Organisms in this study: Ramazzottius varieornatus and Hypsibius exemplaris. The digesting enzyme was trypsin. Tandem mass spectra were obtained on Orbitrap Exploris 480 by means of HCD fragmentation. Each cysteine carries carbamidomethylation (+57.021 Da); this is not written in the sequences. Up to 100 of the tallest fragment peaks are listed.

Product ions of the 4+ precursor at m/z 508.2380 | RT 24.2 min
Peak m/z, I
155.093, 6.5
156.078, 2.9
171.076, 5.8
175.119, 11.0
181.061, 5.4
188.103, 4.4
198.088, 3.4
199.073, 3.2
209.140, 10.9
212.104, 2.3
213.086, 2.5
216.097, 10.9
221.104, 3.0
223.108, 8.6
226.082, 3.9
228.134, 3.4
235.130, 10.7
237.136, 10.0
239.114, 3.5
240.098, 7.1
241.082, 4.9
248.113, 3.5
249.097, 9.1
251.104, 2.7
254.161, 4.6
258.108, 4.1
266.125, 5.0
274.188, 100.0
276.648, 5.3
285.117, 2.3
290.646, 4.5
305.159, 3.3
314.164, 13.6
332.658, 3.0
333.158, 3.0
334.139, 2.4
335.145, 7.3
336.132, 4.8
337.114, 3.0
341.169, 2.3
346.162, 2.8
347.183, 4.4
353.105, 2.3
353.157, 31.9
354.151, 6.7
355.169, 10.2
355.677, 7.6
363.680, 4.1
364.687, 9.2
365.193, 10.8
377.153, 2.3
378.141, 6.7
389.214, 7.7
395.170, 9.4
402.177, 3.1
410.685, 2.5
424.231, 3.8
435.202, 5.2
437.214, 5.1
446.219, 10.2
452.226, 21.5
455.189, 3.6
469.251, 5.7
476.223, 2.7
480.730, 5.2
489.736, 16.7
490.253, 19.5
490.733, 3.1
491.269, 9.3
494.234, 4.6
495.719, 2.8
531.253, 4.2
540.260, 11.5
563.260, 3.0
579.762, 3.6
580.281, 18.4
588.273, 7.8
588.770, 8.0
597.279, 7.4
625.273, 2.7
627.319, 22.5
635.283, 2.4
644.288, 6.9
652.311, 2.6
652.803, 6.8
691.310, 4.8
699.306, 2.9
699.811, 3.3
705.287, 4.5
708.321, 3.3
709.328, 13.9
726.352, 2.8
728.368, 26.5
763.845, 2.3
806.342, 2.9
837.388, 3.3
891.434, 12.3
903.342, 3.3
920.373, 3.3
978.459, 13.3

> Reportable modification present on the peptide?
No, nothing to report.

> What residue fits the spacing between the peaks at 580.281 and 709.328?
The gap is 129.047, which matches glutamate (E), residue mass 129.043.

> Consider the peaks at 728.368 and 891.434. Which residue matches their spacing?
A residue mass of 163.063, that of tyrosine (Y), matches the observed gap of 163.066.

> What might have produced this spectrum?
SQHVQEQNTSYTHTDVR
Assignment confidence: near certain
Alternatives: none

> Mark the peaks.
274.188 -> y2, 353.157 -> b3, 728.368 -> y6, 627.319 -> y5, 452.226 -> b4, 580.281 -> b5, 489.736 -> y8^2, 709.328 -> b6, 314.164 -> y5^2, 978.459 -> y8, 891.434 -> y7, 540.260 -> y9^2, 175.119 -> y1, 216.097 -> b2, 209.140 -> int HV-CO, 365.193 -> int QHV, 355.169 -> b6^2, 446.219 -> y7^2, 237.136 -> int HV, 364.687 -> y6^2, 223.108 -> int SY-CO, 588.770 -> y10-NH3^2, 588.273 -> y10-H2O^2, 389.214 -> y3, 355.677 -> y6-H2O^2, 597.279 -> y10^2, 335.145 -> b3-H2O, 240.098 -> int QE-H2O, 652.803 -> y11-NH3^2, 480.730 -> y8-H2O^2, 435.202 -> b4-NH3, 437.214 -> y7-H2O^2, 266.125 -> int QH, 336.132 -> b3-NH3, 691.310 -> b6-H2O, 494.234 -> int HVQE, 290.646 -> b5^2, 188.103 -> a2, 531.253 -> y9-H2O^2, 258.108 -> int QE, 424.231 -> a4, 455.189 -> int THTD, 239.114 -> int TH, 228.134 -> int VQ, 198.088 -> b2-H2O, 837.388 -> b7, 305.159 -> y5-H2O^2, 199.073 -> b2-NH3, 402.177 -> int YTH, 563.260 -> b5-NH3, 221.104 -> int TH-H2O, 346.162 -> b6-H2O^2, 476.223 -> b8^2, 251.104 -> int SY, 652.311 -> y11-H2O^2, 410.685 -> b7-NH3^2

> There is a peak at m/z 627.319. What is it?
m/z 627.319, ion y5, the last 5 residues (HTDVR), charge 1+.

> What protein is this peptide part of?
CAHS8 (RvY_03957-1, A0A1D1UQN2, Ramazzottius varieornatus), residues 23 to 39.